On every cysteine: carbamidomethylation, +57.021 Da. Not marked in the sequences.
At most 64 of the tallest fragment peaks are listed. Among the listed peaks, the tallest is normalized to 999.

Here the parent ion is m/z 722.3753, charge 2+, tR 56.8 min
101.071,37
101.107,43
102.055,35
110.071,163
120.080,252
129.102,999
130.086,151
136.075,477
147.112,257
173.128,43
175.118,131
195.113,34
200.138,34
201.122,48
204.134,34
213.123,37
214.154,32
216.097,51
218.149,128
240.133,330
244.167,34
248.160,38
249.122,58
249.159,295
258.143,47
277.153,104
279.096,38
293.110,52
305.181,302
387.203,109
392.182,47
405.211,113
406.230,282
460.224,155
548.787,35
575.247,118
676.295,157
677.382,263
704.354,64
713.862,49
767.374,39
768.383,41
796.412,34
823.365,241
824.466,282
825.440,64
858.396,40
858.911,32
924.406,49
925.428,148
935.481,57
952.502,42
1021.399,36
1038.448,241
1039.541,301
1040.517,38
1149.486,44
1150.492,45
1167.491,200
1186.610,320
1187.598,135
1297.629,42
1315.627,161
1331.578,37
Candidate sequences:
1) KEFSQFGTITSAK [99%]
Modifications: none | Molecular formula: C65H102N16O21 | Calculated mass: 1442.7405 Da | Share of listed intensity explained: 59% | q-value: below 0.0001
Interpreted peaks: 101.071 imm Q | 101.107 a1 | 102.055 imm E | 120.080 imm F | 129.102 y1-H2O | 130.086 y1-NH3 | 147.112 y1 | 200.138 y2-H2O | 201.122 y2-NH3 | 216.097 internal-SQ | 218.149 y2 | 240.133 b2-H2O | 258.143 b2 | 305.181 y3 | 387.203 b3-H2O | 405.211 b3 | 406.230 y4 | 677.382 y7 | 713.862 parent-NH3²⁺ | 767.374 b6 | 824.466 y8 | 925.428 b8 | 935.481 y9-NH3 | 952.502 y9 | 1039.541 y10 | 1186.610 y11 | 1297.629 b12 | 1315.627 y12

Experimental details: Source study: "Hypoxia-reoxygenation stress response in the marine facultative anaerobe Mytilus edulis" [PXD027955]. Material from Mytilus edulis was analysed. Sample conditions: material: digestive gland mitochondria; extract: phosphoprotein enrichment; treatment: hypoxia-reoxygenation (10 min anoxia, 15 min reoxygenation). Enzyme used for proteolysis: trypsin. Which instrument? Q Exactive.